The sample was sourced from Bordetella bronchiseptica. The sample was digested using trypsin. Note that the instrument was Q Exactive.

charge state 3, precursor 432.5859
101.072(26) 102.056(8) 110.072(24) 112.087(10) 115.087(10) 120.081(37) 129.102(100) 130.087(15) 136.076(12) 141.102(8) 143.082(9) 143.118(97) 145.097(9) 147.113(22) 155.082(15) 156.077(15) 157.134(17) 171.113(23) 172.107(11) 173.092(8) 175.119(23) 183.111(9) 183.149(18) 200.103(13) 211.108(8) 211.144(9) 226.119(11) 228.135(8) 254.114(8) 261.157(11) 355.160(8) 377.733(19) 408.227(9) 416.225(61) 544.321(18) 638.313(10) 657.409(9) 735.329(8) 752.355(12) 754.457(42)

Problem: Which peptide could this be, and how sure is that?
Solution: AVQAATPLKPSGR
Confidence: 0.99
Lower-ranked matches: none

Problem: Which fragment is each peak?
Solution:
a2	143.118
y4	416.225
y7	754.457
immonium Q	101.072
y1	175.119
b2	171.113
y7++	377.733
y5	544.321
y4-NH3++	200.103
immonium R-NH3	112.087
y6	657.409

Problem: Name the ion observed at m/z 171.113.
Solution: The annotation at m/z 171.113 is b2, which stands for the first 2 residues (AV), charge 1+.

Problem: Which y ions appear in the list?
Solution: y1, y4, y5, y6 and y7.

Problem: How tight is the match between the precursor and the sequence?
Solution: Calculation gives m/z 432.5859, hence an error of +0.1 ppm.

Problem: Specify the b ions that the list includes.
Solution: b2.